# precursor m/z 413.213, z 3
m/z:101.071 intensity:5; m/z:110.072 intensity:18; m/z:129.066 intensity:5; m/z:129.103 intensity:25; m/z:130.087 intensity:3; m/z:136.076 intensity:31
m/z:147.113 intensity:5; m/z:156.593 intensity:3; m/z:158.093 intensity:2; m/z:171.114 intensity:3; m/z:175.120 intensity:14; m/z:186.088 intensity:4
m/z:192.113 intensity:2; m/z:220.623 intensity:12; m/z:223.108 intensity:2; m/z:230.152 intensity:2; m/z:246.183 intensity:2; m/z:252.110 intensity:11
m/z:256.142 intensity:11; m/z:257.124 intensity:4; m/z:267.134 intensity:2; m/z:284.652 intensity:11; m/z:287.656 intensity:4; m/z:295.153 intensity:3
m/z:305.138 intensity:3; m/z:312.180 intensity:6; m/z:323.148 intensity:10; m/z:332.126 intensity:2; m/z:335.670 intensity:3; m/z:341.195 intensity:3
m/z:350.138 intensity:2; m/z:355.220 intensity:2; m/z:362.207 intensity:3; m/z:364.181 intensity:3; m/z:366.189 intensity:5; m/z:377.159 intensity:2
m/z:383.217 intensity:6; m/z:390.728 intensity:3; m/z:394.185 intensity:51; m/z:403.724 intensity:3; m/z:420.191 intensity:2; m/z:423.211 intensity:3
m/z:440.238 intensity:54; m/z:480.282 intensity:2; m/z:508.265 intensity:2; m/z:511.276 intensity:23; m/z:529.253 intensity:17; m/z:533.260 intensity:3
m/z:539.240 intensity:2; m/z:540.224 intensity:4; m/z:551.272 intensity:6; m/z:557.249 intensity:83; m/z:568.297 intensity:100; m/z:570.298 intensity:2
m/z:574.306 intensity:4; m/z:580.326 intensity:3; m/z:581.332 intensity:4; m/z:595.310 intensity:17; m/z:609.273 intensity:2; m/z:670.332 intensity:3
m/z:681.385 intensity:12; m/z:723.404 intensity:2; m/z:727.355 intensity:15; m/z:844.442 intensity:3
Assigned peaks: y1 +R = 175.120 | y2 +H = 312.180 | y2 2+ = 156.593 | y3 +A = 383.217 | y3 2+ = 192.113 | y4 +G = 440.238 | y4 2+ = 220.623 | y5 +A = 511.276 | y5 2+ = 256.142 | y6 +G = 568.297 | y6 2+ = 284.652 | y7 +L = 681.385 | y7 2+ = 341.195 | y8 +Y = 844.442 | b2 +HN = 252.110 | b3 +A = 323.148 | b4 +A = 394.185 | b5 +Y = 557.249 | b6 +L = 670.332 | b6 2+ = 335.670 | b7 +G = 727.355 | b7 2+ = 364.181 | y1-NH3 = 158.093 | y3-NH3 = 366.189 | y4-NH3 = 423.211 | y6-NH3 = 551.272 | b3-H2O = 305.138 | b4-NH3 = 377.159 | b5-H2O = 539.240 | b5-NH3 = 540.224 | a3 = 295.153 | a5 = 529.253 | internal-GA-CO = 101.071 | internal-GA = 129.066 | internal-LG = 171.114 | internal-NA = 186.088 | internal-NAA = 257.124 | internal-NAAY = 420.191 | H immonium = 110.072 | Y immonium = 136.076
Sequence: HNAAYLGAGAHR (prob. 99%)
Modifications: none; Formula: C53H80N20O15; Calculated mass: 1236.6112 Da; Intensity explained: 85%; Protein match: RNA methyltransferase, TrmH family, group 3 (DVU_0042, Q72G19); Position in protein: 131-142; Taxon: Nitratidesulfovibrio vulgaris; Neutral mass: 1236.617 Da; Stretches of unproven order: H1-N2

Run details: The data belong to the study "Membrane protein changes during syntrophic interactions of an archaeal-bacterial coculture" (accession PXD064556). Species in the dataset: Nitratidesulfovibrio vulgaris str. Hildenborough and Methanococcus maripaludis S2. Recorded for this sample: material: whole cells; medium: CCMA medium, anaerobic, 37 °C; time: stationary phase. Protein digestion was performed with trypsin. For these measurements the instrument was Orbitrap Exploris 480 and fragmentation was done by HCD.